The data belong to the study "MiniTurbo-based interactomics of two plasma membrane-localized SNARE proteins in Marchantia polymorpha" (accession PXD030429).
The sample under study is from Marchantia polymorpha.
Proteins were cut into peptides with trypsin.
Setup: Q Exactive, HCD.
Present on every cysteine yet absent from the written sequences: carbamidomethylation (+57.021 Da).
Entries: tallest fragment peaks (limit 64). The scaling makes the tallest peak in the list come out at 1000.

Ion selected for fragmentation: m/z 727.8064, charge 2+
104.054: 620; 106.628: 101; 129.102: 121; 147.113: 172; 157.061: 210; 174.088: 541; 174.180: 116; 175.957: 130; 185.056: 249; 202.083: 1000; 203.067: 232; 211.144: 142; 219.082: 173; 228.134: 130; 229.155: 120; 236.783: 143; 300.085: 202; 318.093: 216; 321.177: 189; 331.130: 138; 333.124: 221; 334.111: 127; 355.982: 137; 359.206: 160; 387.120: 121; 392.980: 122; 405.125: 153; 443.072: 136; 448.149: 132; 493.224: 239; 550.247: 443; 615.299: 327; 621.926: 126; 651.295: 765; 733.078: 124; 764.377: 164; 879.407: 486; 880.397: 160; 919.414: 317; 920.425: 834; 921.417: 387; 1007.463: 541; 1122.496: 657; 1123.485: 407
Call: NSMDGADITGGDSSK
Assignment confidence: secure
Could also be: none
Modified residues: none
Chemical formula: C55H91N17O27S
Theoretical neutral mass: 1453.5991 Da
Explained intensity: 57%
Cleavages seen: 10 of 14
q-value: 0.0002
Protein match: COP1-interacting protein 7 (AXG93_3544s1010, A0A176VPS5)
Location: 207-221
Organism: Marchantia polymorpha
Order taken from the database: N1-S2, G5-A6, G11-D12
Labelled peaks:
104.054: 620 (immonium M); 106.628: 101 (unknown); 129.102: 121 (y1-H2O); 147.113: 172 (y1); 157.061: 210 (unknown); 174.088: 541 (a2); 174.180: 116 (unknown); 175.957: 130 (unknown); 185.056: 249 (b2-NH3); 202.083: 1000 (b2); 203.067: 232 (DS internal); 211.144: 142 (unknown); 219.082: 173 (SM internal); 228.134: 130 (unknown); 229.155: 120 (unknown); 236.783: 143 (unknown); 300.085: 202 (unknown); 318.093: 216 (unknown); 321.177: 189 (y3); 331.130: 138 (unknown); 333.124: 221 (b3); 334.111: 127 (unknown); 355.982: 137 (unknown); 359.206: 160 (unknown); 387.120: 121 (unknown); 392.980: 122 (unknown); 405.125: 153 (unknown); 443.072: 136 (unknown); 448.149: 132 (b4); 493.224: 239 (y5); 550.247: 443 (y6); 615.299: 327 (unknown); 621.926: 126 (unknown); 651.295: 765 (y7); 733.078: 124 (unknown); 764.377: 164 (y8); 879.407: 486 (y9); 880.397: 160 (unknown); 919.414: 317 (unknown); 920.425: 834 (unknown); 921.417: 387 (unknown); 1007.463: 541 (y11); 1122.496: 657 (y12); 1123.485: 407 (unknown)